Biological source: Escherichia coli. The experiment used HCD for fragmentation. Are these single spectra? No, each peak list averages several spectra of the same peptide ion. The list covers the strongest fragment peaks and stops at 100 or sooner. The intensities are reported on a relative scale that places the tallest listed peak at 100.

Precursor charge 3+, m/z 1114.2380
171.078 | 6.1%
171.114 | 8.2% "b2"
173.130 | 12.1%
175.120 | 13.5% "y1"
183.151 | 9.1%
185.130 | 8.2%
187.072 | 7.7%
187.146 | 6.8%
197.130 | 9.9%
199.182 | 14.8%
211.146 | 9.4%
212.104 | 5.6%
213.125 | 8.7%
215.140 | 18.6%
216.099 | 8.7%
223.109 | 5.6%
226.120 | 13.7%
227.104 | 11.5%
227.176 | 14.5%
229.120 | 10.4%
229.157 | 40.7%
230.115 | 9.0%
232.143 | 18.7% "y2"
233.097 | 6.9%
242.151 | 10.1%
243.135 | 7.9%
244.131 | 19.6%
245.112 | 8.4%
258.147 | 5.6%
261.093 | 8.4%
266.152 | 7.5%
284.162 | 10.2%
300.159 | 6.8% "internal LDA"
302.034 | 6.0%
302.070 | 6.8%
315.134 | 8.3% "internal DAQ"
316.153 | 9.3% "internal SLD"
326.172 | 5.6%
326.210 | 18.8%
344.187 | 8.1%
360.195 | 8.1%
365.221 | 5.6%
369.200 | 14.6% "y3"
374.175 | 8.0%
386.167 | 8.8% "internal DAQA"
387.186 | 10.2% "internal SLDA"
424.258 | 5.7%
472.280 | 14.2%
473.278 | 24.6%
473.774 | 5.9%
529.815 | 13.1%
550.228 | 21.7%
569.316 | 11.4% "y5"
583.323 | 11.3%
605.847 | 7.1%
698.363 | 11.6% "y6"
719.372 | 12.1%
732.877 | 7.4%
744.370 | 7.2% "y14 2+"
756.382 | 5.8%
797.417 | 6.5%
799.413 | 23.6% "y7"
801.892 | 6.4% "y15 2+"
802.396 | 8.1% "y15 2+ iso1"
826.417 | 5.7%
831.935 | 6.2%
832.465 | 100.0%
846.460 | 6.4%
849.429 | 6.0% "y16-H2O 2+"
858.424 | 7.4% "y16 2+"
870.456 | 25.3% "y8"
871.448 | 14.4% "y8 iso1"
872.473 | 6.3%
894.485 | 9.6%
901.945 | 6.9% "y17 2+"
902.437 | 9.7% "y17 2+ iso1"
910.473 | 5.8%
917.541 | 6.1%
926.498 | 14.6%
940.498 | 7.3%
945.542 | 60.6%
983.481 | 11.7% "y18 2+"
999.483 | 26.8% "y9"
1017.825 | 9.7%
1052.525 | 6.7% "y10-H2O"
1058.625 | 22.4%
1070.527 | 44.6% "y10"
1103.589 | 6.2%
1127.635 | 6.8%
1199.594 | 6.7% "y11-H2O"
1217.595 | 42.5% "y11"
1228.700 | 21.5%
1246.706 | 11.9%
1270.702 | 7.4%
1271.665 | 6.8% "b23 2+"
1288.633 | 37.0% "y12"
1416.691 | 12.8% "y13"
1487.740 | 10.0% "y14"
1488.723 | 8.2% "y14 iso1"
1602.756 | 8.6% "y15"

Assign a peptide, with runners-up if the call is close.
AVNRFM(ox)LLLSTLYSLDAQAFAEATESLHGR
Certainty: 99%
Competing matches: none close